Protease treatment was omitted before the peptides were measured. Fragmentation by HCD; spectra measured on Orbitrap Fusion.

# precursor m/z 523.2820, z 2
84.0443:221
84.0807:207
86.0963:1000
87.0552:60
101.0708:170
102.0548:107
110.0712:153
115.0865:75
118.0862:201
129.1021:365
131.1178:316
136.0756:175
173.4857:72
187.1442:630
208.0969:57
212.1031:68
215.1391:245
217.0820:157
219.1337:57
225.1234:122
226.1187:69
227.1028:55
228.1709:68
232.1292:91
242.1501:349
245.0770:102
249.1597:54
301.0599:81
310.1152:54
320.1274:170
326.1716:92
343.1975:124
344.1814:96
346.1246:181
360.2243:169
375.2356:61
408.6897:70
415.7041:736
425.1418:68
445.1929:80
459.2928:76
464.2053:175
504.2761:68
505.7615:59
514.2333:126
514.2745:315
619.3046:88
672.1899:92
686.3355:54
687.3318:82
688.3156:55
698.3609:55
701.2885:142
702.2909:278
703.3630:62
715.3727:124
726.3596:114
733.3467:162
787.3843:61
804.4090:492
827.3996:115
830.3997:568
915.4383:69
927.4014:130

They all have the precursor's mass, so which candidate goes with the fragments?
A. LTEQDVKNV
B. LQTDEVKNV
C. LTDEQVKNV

Answer B: LQTDEVKNV. Totals of matched b and y ions: 7 for A, 9 for B and 6 for C.

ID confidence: firm
Identified fragments: 118.09 [y1], 232.13 [y2], 360.22 [y3], 459.29 [y4], 703.36 [y6], 804.41 [y7], 242.15 [b2], 343.20 [b3], 686.34 [b6], 787.38 [y7-NH3], 915.44 [y8-NH3], 225.12 [b2-NH3], 326.17 [b3-NH3], 514.27 [precursor-H2O^2], 346.12 [TDE internal], 445.19 [TDEV internal], 84.04 [imm(E-H2O)], 84.08 [imm(K-NH3)], 86.10 [imm(L/I)], 87.06 [imm(N)], 101.07 [imm(Q)], 102.05 [imm(E)]